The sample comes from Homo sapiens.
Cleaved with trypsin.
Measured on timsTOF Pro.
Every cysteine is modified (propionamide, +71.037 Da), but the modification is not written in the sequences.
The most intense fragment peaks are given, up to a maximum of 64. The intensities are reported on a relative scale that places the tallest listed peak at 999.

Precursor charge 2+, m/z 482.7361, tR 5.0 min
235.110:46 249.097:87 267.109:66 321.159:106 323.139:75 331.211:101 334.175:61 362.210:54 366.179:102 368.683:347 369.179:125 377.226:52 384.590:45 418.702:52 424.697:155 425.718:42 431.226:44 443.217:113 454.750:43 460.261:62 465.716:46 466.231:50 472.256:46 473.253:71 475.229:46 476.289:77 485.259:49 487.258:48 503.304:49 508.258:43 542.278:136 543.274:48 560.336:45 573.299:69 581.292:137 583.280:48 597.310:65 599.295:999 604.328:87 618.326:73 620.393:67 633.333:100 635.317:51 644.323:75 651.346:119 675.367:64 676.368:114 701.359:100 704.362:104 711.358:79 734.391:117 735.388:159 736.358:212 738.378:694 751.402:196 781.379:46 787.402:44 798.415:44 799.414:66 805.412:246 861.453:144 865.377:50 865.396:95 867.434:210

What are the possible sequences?
VEHGGFYR - high

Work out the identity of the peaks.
{"y2-NH3": 321.16, "b3": 366.18, "y6^2": 368.68, "y7-NH3^2": 424.70, "y3": 485.26, "y4": 542.28, "y5": 599.30, "y6": 736.36, "y7": 865.40}

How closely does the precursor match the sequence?
Error +1.4 ppm vs. calculated m/z 482.7354.

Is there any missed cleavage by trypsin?
Zero.